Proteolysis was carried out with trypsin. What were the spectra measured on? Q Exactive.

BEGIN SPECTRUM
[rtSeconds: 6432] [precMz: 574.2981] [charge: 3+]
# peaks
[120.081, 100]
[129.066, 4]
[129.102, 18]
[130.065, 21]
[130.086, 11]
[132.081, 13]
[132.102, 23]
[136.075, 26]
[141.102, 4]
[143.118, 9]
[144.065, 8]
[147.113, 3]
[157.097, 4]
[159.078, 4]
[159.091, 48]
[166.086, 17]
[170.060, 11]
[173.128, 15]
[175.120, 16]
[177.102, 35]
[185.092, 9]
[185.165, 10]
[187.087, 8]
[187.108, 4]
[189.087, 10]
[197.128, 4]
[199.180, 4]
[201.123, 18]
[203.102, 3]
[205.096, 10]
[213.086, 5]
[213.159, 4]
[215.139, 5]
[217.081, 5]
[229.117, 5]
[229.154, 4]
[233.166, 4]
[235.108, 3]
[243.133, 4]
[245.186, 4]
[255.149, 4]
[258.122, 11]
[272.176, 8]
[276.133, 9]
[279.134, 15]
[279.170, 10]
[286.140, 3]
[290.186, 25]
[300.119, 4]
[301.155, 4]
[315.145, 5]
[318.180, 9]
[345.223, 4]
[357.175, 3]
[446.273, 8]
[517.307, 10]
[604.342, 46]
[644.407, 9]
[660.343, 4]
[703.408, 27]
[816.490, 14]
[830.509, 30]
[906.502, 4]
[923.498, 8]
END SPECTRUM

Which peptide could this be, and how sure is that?
DTTTTAWQIVSATVAR (high)

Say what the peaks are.
159.09,imm. W
175.12,y1
189.09,a2
217.08,b2
300.12,b3-H2O
345.22,y3
446.27,y4
517.31,y5
604.34,y6
703.41,y7
816.49,y8

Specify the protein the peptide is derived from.
Titin isoform X1 (ttn.2, A0AC58GHF7), residues 24226 to 24241.

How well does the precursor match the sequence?
theoretical_mz=574.3003; error=-3.9 ppm.

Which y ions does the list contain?
y1, y3, y4, y5, y6, y7 and y8.